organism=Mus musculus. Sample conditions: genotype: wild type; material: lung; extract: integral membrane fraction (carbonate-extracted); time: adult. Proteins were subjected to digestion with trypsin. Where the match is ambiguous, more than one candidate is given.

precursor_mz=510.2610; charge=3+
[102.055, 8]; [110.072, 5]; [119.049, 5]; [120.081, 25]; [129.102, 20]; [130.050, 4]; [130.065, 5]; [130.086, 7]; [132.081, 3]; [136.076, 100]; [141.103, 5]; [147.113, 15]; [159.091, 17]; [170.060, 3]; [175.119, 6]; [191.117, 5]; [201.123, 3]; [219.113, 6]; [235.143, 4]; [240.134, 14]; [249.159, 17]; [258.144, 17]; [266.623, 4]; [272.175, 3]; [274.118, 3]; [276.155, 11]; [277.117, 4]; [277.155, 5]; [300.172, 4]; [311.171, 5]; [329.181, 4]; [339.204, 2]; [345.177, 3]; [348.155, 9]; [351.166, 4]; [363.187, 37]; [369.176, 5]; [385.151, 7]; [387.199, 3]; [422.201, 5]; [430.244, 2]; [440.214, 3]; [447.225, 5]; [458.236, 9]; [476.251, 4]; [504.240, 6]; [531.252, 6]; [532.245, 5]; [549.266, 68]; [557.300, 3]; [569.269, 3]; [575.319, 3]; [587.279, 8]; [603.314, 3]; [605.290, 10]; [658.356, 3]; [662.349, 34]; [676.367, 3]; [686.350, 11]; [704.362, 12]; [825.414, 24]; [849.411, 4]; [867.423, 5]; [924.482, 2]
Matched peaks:
* 147.113 = y1 +K
* 276.155 = y2 +E
* 363.187 = y3 +S
* 549.266 = y4 +W
* 662.349 = y5 +I
* 825.414 = y6 +Y
* 924.482 = y7 +V
* 258.144 = b2 +EK
* 329.181 = b3 +A
* 476.251 = b4 +F
* 605.290 = b5 +E
* 704.362 = b6 +V
* 867.423 = b7 +Y
* 129.102 = y1-H2O
* 130.086 = y1-NH3
* 345.177 = y3-H2O
* 531.252 = y4-H2O
* 532.245 = y4-NH3
* 266.623 = y4-NH3++
* 240.134 = b2-H2O
* 311.171 = b3-H2O
* 458.236 = b4-H2O
* 587.279 = b5-H2O
* 686.350 = b6-H2O
* 849.411 = b7-H2O
* 102.055 = a1
* 676.367 = a6
* 191.117 = int AF-CO
* 219.113 = int AF
* 249.159 = int YI-CO
* 272.175 = int IW-CO
* 274.118 = int WS
* 277.117 = int FE
* 277.155 = int YI
* 300.172 = int IW
* 348.155 = int AFE
* 447.225 = int AFEV
* 120.081 = imm. F
* 136.076 = imm. Y
* 159.091 = imm. W
Ranked matches:
* EKAFEVYIWSEK [0.99]
Elemental formula: C73H105N15O21
Mass error: +0.1 ppm
Matched intensity: 85%
Cleavages seen: 10 of 11
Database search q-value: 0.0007
Protein match: Intercellular adhesion molecule 2 (Icam2, P35330)
Position in protein: 22-33
Organism: Mus musculus
Observed mass: 1527.761 Da
Stretches of unproven order: E1-K2